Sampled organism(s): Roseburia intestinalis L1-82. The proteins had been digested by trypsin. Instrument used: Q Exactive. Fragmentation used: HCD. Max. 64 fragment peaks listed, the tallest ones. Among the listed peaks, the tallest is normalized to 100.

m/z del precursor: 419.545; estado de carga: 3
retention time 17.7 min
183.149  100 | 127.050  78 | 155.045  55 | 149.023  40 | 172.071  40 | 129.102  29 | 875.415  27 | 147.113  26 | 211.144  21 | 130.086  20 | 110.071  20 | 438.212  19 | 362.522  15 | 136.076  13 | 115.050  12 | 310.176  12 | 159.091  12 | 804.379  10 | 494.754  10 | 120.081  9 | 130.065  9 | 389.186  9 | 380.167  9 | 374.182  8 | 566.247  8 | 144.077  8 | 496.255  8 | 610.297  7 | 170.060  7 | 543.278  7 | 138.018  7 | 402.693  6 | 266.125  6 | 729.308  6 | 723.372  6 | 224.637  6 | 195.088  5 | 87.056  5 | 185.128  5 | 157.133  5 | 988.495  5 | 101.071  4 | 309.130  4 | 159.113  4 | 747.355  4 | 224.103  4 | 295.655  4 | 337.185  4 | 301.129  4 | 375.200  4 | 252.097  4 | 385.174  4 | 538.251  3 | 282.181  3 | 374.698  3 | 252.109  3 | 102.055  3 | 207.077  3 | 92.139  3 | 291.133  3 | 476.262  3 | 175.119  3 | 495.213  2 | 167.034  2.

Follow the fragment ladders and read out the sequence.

The precursor, m/z 419.545 with charge state 3+, has neutral mass 1255.613 Da.

y ladder, starting at 19.018 for water plus a proton, read from the C-terminus:
y1 147.113: +128.095 = K
y2 310.176: +163.063 = Y
y3 496.255: +186.079 = W
y4 610.297: +114.042 = N
y5 747.355: +137.058 = H
y6 804.379: +57.024 = G
y7 875.415: +71.036 = A
y8 988.495: +113.080 = L/I
What remains between the final y ion and the whole peptide (MH+)? 268.13 = a stretch of undetermined residues

Combined: <268.13>LAGHNWYK. These steps give only the mass of each gap. Read L as L or I.

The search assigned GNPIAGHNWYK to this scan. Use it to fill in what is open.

GNP accounts for the 268.13 gap (calc. 268.117).
Its calculated mass is 1255.610 Da, and the precursor gives 1255.613.

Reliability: 0.99
Labelled peaks:
183.149 → internal-PI-CO
155.045 → b2-NH3
172.071 → b2
129.102 → y1-H2O
875.415 → y7
147.113 → y1
211.144 → internal-PI
130.086 → y1-NH3
110.071 → imm(H)
438.212 → y7^2+
362.522 → y9^3+
136.076 → imm(Y)
310.176 → y2
159.091 → imm(W)
804.379 → y6
494.754 → y8^2+
380.167 → internal-AGHN
374.182 → y5^2+
144.077 → a2
496.255 → y3
610.297 → y4
543.278 → y9^2+
402.693 → y6^2+
266.125 → internal-AGH
195.088 → internal-GH
87.056 → imm(N)
185.128 → internal-IA
157.133 → internal-IA-CO
988.495 → y8
309.130 → internal-GHN
747.355 → y5
301.129 → internal-NW
252.097 → b3-NH3
282.181 → internal-PIA
252.109 → internal-HN
476.262 → internal-PIAGH
495.213 → internal-GHNW